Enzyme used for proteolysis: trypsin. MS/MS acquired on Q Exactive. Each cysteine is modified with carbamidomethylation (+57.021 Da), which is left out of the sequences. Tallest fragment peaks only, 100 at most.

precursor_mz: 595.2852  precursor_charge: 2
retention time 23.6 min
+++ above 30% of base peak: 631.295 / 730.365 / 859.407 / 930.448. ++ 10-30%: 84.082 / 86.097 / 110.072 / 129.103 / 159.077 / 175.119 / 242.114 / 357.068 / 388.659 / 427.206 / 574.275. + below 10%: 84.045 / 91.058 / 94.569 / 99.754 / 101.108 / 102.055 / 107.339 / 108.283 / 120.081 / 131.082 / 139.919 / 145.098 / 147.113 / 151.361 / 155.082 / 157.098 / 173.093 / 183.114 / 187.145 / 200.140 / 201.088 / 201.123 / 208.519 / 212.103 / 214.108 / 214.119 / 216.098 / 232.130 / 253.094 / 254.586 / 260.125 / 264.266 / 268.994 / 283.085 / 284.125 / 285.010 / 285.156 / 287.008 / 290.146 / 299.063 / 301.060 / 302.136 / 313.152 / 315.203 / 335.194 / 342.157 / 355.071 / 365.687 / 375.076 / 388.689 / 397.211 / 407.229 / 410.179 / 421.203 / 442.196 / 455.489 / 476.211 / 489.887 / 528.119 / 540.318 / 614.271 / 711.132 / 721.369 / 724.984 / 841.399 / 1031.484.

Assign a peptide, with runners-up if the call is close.
TGTAEVGFHDR, almost certain

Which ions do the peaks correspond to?
175.119 (y1), 290.146 (y2), 427.206 (y3), 574.275 (y4), 631.295 (y5), 730.365 (y6), 365.687 (y6++), 859.407 (y7), 930.448 (y8), 1031.484 (y9), 159.077 (b2), 260.125 (b3), 410.179 (y3-NH3), 614.271 (y5-NH3), 841.399 (y7-H2O), 421.203 (y7-H2O++), 242.114 (b3-H2O), 313.152 (b4-H2O), 442.196 (b5-H2O), 131.082 (a2), 232.130 (a3), 129.103 (internal VG-CO), 145.098 (internal TA-CO), 155.082 (internal TA-H2O), 157.098 (internal VG), 173.093 (internal TA), 201.088 (internal AE), 253.094 (internal HD), 284.125 (internal TAE-H2O), 302.136 (internal TAE), 342.157 (internal GFH), 84.045 (immonium E-H2O), 102.055 (immonium E), 110.072 (immonium H), 120.081 (immonium F)

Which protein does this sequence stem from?
Penicillin-binding protein 2 (mrdA, A0A0B7GRU3, Treponema phagedenis), residues 539 to 549.

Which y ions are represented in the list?
y1, y2, y3, y4, y5, y6, y7, y8 and y9.

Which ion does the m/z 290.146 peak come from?
At m/z 290.146: y2, corresponding to the last 2 residues (DR), charge 1+.

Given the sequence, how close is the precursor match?
The m/z should be 595.2835 in theory, so the error is +2.9 ppm.